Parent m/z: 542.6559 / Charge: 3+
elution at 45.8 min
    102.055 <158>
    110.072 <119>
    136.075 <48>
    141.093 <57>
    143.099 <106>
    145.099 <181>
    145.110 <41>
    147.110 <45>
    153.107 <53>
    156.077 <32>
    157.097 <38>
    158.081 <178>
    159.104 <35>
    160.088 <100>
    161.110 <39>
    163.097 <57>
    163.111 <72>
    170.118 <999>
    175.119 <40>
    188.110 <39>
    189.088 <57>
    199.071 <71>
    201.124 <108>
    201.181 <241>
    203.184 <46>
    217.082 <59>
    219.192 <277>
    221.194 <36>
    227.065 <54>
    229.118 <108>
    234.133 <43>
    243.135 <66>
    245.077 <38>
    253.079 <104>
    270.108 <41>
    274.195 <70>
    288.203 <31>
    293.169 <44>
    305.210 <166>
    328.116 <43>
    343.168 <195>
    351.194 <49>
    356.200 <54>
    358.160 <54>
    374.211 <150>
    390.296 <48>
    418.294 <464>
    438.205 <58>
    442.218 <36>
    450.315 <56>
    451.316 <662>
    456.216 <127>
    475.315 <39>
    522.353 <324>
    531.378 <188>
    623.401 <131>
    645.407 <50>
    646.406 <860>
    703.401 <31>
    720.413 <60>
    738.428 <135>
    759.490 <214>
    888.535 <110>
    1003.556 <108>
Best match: (+304.21)-LLDLEDTAK(+304.21)
How sure: 0.99
Not ruled out: none
PTMs: an iTRAQ 8-plex tag on the N-terminus and an iTRAQ 8-plex tag on K9
Formula: C58[13C]14H124N16[15N]2O23
Monoisotopic mass: 1624.9497 Da
Share of listed intensity explained: 44%
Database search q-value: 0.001
Protein: CWF19-like protein 2 (C7M84_013916, A0A3R7PIV4)
Fragment matches: 451.316: y1 | 522.353: y2 | 623.401: y3 | 738.428: y4 | 418.294: b1 | 531.378: b2 | 646.406: b3 | 759.490: b4 | 888.535: b5 | 1003.556: b6 | 720.413: y4-H2O | 390.296: a1 | 358.160: internal-DLE | 102.055: E immonium | 305.210: intact tag

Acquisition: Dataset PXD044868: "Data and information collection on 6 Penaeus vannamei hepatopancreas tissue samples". The sample was taken from Penaeus vannamei. Experimental condition: material: hepatopancreas; treatment: white spot syndrome virus infection; time: 12 h post infection. The protease here was trypsin. Instrument | Q Exactive HF.